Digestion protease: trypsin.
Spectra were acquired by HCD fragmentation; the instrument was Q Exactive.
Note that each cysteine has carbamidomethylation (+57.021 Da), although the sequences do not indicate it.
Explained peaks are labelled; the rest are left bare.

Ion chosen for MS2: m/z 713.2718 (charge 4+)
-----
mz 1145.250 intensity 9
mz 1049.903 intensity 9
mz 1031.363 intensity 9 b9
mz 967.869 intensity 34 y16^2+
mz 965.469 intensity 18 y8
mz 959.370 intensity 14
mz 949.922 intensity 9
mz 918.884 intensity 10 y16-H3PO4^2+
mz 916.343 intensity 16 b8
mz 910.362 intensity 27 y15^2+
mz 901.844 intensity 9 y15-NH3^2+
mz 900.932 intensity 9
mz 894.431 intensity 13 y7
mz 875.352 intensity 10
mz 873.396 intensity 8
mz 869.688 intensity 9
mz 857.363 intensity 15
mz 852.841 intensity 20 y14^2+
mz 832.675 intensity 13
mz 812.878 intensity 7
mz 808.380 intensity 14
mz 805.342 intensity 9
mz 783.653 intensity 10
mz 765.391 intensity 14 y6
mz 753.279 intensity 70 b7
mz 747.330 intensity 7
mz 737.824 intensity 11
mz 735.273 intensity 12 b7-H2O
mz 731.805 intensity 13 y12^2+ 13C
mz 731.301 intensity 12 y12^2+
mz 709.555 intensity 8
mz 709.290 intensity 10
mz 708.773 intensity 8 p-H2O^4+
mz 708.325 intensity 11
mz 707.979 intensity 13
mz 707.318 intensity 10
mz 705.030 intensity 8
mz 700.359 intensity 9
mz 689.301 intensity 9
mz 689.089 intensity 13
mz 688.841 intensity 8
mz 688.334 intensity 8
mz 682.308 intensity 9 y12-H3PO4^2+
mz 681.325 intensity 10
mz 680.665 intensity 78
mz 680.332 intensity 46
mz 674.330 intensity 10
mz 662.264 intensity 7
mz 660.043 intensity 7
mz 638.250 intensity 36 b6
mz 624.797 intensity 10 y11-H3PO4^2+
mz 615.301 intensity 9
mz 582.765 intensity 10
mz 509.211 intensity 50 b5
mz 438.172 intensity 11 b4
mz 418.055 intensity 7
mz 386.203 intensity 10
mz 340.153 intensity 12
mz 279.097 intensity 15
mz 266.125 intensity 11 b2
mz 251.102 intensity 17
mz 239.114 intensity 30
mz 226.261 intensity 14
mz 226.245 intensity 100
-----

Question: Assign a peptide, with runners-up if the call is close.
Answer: HQDGAEDYDDNEDDS[Phospho]VAEGEEFRK [secure, 99%]

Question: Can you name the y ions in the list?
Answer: y6, y7, y8, y12, y14, y15 and y16.